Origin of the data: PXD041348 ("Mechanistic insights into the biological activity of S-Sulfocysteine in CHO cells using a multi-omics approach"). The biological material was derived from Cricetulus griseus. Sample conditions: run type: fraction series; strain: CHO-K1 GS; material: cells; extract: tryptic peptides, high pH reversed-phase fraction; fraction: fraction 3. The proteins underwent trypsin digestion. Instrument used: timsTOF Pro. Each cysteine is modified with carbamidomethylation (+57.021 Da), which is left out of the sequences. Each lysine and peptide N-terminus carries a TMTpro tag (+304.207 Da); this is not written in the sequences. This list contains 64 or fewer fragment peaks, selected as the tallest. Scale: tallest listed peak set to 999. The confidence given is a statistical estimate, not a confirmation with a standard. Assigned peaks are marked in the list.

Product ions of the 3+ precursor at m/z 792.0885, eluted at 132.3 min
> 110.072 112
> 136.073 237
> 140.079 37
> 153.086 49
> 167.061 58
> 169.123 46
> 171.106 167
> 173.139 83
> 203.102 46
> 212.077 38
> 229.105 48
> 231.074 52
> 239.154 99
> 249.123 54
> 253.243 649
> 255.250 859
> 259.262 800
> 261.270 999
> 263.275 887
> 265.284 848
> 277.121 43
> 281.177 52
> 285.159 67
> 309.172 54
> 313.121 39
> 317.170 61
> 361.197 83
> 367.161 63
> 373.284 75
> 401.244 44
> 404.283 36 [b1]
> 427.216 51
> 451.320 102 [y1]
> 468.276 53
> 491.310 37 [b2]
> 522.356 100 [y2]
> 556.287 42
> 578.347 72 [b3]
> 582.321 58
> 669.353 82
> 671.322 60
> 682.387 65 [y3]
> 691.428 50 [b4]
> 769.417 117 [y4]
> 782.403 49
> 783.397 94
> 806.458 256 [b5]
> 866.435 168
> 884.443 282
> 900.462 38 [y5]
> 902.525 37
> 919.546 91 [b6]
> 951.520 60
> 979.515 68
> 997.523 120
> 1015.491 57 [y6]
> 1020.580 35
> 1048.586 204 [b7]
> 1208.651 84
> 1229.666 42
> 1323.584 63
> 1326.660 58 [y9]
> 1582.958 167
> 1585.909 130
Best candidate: VSSIDLEPTIDMSCAK
Estimated confidence: 0.90
Runners-up: none
Modified residues: only the fixed ones
Chemical formula: C89[13C]14H174N20[15N]4O34S2
Theoretical neutral mass: 2373.2417 Da
Precursor error: +0.8 ppm
Intensity explained: 13%
Bonds covered: 13 of 15
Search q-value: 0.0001
Neutral mass: 2373.244 Da
Stretches of unproven order: P8-I10